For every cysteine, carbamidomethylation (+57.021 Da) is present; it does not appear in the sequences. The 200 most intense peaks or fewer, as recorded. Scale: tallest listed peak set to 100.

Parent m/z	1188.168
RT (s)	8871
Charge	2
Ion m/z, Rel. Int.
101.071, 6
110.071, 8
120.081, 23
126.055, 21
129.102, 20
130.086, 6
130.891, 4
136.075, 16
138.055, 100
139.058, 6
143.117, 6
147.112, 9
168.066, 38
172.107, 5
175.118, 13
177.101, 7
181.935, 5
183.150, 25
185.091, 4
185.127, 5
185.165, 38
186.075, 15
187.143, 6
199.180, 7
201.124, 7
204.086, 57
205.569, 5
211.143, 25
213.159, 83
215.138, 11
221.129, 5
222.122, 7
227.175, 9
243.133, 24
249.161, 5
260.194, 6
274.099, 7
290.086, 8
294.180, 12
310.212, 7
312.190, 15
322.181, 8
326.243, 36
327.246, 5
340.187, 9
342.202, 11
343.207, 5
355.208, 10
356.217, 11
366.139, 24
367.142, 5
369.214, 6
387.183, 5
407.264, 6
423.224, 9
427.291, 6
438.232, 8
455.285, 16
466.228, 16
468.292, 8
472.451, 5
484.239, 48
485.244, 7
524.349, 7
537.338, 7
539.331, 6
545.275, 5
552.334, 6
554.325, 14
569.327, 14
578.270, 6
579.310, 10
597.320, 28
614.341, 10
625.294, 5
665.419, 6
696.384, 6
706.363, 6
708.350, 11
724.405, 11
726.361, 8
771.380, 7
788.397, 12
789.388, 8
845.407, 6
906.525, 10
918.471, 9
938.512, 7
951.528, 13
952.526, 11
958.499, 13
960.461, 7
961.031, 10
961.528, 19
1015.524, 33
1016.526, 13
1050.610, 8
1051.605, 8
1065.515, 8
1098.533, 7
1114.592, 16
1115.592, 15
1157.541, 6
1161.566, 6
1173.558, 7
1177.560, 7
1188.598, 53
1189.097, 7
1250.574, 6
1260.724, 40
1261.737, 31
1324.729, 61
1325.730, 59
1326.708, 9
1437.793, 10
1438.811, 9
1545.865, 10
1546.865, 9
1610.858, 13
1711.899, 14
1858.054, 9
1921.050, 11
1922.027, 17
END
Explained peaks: 120.081: imm. F; 129.102: y1-H2O; 130.086: y1-NH3; 147.112: y1; 185.165: a2; 213.159: b2; 260.194: y2; 294.180: int. PLT-H2O; 310.212: int. PIV; 312.190: int. PLT; 326.243: b3; 327.246: b3 iso1; 340.187: int. LEP; 356.217: int. ILE; 369.214: int. PLTG; 387.183: int. LTGD; 407.264: y3; 427.291: a4; 455.285: b4; 484.239: int. PLTGD; 485.244: int. PLTGD iso1; 537.338: int. PIVGAV; 552.334: b5; 554.325: y4; 597.320: int. PLTGDL; 614.341: y11(2+); 665.419: b6; 724.405: y6-CH4SO; 771.380: y6-NH3; 788.397: y6; 938.512: b9; 951.528: y9-CH4SO; 952.526: y9-CH4SO iso1; 958.499: y8; 961.031: y18(2+); 961.528: y18(2+) iso1; 1015.524: y9; 1016.526: y9 iso1; 1114.592: y10; 1115.592: y10 iso1; 1260.724: y12-CH4SO; 1261.737: y12-CH4SO iso1; 1324.729: y12; 1325.730: y12 iso1; 1437.793: y13; 1545.865: y15-CH4SO; 1546.865: y15-CH4SO iso1; 1921.050: y18
Assignment: VILEPLTGDLPIVGAVSM[+15.9949]FFIK
How sure: 0.99
Alternatives: none found
Mods: oxidation on M18; Chemical formula: C113H183N23O30S; Calculated mass: 2374.3222 Da; Bond coverage: 16 of 21; Protein: Extended synaptotagmin-1 (Esyt1, Q3U7R1); Location: 235-256; Organism: Mus musculus

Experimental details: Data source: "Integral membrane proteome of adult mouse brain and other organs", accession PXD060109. The specimen is from Mus musculus. Sample conditions: genotype: wild type; material: lung; extract: integral membrane fraction (carbonate-extracted); time: adult. Protein digestion was performed with trypsin.